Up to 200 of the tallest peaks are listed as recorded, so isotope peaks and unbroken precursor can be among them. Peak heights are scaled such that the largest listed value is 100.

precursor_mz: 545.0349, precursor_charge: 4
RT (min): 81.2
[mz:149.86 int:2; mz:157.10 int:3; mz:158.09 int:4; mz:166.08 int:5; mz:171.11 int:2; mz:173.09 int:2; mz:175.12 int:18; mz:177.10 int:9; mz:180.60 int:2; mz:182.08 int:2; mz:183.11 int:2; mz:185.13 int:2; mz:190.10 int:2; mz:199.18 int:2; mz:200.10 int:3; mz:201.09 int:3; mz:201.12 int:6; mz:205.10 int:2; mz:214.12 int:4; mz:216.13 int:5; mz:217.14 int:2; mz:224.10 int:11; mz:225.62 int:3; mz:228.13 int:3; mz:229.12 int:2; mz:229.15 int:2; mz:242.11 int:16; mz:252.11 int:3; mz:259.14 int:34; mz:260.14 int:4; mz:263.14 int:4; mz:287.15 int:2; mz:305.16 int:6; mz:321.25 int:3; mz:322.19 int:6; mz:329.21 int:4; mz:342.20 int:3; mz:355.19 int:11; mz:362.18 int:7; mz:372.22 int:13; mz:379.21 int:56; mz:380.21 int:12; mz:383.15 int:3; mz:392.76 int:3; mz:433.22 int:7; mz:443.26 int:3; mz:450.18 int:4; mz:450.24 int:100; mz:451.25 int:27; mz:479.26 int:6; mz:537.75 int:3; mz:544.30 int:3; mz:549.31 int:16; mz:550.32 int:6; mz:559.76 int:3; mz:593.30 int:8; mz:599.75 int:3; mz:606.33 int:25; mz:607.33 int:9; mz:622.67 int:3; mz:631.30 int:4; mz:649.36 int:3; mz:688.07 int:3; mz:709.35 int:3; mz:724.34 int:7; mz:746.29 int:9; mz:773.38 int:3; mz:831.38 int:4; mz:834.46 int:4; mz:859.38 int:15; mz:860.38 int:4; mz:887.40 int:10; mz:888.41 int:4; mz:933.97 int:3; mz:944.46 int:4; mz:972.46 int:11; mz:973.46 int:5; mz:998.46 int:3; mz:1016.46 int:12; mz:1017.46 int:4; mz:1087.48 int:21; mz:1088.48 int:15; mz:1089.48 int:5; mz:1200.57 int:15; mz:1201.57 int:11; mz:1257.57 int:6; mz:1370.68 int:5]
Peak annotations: -
Proposed sequence: unknown

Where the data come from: Species of origin: Homo sapiens. Saliva from people presenting with symptoms suggestive of tuberculosis was profiled by label-free shotgun proteomics to find candidate diagnostic protein biomarkers. Eleven confirmed TB cases were age-matched with eleven patients with other respiratory diseases, and pooled TB and non-TB samples were also run. Sample conditions: material: saliva. Digestion was done with trypsin. Fragment spectra were generated by HCD and measured on Q Exactive.